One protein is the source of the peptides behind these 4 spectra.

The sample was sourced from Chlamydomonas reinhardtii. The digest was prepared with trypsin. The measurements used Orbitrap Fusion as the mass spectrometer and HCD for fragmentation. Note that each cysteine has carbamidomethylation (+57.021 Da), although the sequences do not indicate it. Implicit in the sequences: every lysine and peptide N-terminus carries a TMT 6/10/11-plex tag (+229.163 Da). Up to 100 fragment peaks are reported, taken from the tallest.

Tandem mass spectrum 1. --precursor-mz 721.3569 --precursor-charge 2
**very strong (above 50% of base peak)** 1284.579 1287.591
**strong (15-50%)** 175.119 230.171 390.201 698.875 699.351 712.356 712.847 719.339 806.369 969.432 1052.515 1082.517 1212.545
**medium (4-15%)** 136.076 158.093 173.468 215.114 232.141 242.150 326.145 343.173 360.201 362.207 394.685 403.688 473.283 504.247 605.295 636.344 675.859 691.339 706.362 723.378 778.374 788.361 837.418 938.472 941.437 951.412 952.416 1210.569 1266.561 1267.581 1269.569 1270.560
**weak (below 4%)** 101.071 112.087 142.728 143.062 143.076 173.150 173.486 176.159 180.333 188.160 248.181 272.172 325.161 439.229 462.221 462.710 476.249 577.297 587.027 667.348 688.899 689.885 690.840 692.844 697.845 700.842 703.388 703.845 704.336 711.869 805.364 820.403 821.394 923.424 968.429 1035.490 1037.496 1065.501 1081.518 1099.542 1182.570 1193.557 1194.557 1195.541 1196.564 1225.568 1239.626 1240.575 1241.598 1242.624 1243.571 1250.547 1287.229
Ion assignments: y1 175.119 | y2 232.141 | y3 360.201 | y4 473.283 | y5 636.344 | y6 723.378 | y7 837.418 | y8 938.472 | y9 1052.515 | b1 390.201 | b2 504.247 | b3 605.295 | b4 719.339 | b5 806.369 | b6 969.432 | b7 1082.517 | b8 1210.569 | y1-NH3 158.093 | y2-NH3 215.114 | y3-NH3 343.173 | y7-NH3 820.403 | y9-NH3 1035.490 | b5-H2O 788.361 | b6-H2O 951.412 | b6-NH3 952.416 | b7-NH3 1065.501 | b8-NH3 1193.557 | a1 362.207 | a2 476.249 | a3 577.297 | a4 691.339 | a5 778.374 | a6 941.437 | precursor-H2O++ 712.356 | precursor-NH3++ 712.847 | LQ internal 242.150 | immonium Q 101.071 | immonium R-NH3 112.087 | immonium Y 136.076 | whole tag 230.171 | b8-NH3 iso1 1194.557
Candidates:
#1 CNTNSYLQGR (confident, 99%)

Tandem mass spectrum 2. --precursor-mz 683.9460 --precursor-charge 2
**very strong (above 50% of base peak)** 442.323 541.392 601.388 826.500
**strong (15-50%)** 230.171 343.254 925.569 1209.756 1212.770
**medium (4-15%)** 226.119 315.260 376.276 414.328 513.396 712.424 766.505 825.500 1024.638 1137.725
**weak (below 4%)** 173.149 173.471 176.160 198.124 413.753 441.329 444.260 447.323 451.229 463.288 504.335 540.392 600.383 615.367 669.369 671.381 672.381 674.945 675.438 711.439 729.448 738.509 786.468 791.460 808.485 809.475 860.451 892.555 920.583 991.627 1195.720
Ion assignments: y1 376.276 | y3 504.335 | y4 601.388 | y5 729.448 | y6 826.500 | y6++ 413.753 | y7 925.569 | y7++ 463.288 | y8 1024.638 | b1 343.254 | b2 442.323 | b3 541.392 | b5 766.505 | b7 920.583 | y5-NH3 712.424 | y6-NH3 809.475 | a1 315.260 | a2 414.328 | a3 513.396 | a5 738.509 | precursor-H2O++ 674.945 | precursor-NH3++ 675.438 | PQ-CO internal 198.124 | PQ internal 226.119 | PQPGA internal 451.229 | whole tag 230.171
Candidates:
#1 LVVPQPGAK (confident, 99%)

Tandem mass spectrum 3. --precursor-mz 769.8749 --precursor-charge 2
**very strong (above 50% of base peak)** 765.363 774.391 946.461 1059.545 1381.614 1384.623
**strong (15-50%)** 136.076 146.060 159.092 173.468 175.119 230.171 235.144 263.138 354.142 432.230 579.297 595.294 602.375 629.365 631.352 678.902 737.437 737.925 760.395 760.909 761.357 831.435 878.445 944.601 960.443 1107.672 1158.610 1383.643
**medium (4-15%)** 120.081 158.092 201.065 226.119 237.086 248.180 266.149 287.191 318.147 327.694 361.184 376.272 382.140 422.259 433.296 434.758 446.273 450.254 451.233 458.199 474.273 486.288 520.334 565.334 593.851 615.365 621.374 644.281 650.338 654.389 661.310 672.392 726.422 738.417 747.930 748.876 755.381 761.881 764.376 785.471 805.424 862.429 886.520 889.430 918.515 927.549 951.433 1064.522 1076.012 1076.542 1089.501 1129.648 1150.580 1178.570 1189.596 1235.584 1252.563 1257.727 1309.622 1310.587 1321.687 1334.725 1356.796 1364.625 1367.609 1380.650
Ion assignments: y1 175.119 | y3 361.184 | y5 661.310 | y6 774.391 | y7 889.430 | y8 960.443 | y9 1089.501 | y10 1252.563 | b1 287.191 | b2 450.254 | b3 579.297 | b4 650.338 | b5 765.363 | b6 878.445 | b7 1064.522 | b8 1178.570 | b9 1235.584 | b10 1364.625 | y1-NH3 158.092 | y4-NH3 458.199 | y5-NH3 644.281 | a2 422.259 | a8 1150.580 | precursor-NH3++ 761.357 | immonium Y 136.076 | immonium W 159.092 | whole tag 230.171
Candidates:
#1 GYEADIWNGER (confident, 99%)

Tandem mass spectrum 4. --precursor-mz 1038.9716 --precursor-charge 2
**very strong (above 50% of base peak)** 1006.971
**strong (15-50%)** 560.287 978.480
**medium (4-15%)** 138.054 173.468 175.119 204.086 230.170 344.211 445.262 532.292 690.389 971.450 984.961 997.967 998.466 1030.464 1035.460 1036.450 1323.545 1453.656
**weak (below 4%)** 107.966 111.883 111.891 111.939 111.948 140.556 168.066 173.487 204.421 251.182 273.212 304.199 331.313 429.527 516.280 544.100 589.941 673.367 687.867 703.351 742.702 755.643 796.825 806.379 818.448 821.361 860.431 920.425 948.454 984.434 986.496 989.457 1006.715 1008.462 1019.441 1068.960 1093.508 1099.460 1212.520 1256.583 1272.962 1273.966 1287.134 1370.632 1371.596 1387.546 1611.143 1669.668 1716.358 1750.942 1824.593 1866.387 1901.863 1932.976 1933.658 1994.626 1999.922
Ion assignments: y1 175.119 | y6 690.389 | y7 818.448 | y8 978.480 | y9 1093.508 | y10 1256.583 | y11 1370.632 | b1 344.211 | b2 445.262 | b3 560.287 | b5 821.361 | b6 984.434 | b7 1099.460 | b9 1387.546 | y6-NH3 673.367 | y12-CH4SO 1453.656 | b6-CH4SO 920.425 | b7-CH4SO 1035.460 | b9-CH4SO 1323.545 | a3 532.292 | precursor-CH4SO++ 1006.971 | precursor-NH3++ 1030.464 | PGTFL internal 516.280 | whole tag 230.170
Candidates:
#1 NTDM[+15.9949]NYDCQPGTFLR (confident, 99%)

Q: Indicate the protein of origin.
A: Uncharacterized protein (CHLRE_14g616650v5, A0A2K3CXM7).

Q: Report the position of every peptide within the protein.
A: GYEADIWNGER (454-464), CNTNSYLQGR (591-600), LVVPQPGAK (673-681), NTDMNYDCQPGTFLR (913-927).

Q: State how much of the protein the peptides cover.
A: The protein has 963 residues and they cover 45 of them (5%).